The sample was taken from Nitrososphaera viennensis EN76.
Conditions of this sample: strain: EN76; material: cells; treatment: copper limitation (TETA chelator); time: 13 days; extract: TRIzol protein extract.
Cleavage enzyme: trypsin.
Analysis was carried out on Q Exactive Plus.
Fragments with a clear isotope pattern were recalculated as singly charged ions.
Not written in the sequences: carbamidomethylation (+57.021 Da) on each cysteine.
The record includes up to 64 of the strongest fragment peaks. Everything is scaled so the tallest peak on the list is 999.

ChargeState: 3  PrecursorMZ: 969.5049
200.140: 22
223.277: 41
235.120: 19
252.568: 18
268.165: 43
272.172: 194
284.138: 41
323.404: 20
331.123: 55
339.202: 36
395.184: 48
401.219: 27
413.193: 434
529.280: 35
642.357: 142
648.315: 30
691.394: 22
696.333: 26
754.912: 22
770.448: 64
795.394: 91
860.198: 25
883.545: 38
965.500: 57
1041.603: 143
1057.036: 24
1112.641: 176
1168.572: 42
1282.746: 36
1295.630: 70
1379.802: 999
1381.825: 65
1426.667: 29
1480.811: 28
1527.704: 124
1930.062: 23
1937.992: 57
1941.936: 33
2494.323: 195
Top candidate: FQHPWVGISGADMTPGLASALKLQEPR
Estimated confidence: confident
Calculated monoisotopic mass: 2905.4909 Da; Mass error: +0.7 ppm; Bond coverage: 16 of 26; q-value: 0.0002; Protein match: Putative 2-alkenal reductase (NVIE_011300, A0A060HP70); Position in protein: 286-312; Protein's organism: Nitrososphaera viennensis; Measured neutral mass: 2905.493 Da; Order not shown by the fragments: F1-H3, P4-W5, G7-I8, S9-D12, G16-L17, S19-A20, P26-R27
What each peak is:
1379.802 y13
413.193 b3
2494.323 y24
272.172 y2
1112.641 y10
1041.603 y9
642.357 y5
1527.704 b14
795.394 b6
1295.630 b12
770.448 y6
965.500 b8
331.123 int SGAD
395.184 b3-H2O
268.165 int PGL
284.138 int PW
883.545 y7
339.202 int PGLA
1282.746 y12
529.280 y4
648.315 b12++
1426.667 b13
401.219 y3
696.333 b5
235.120 int HP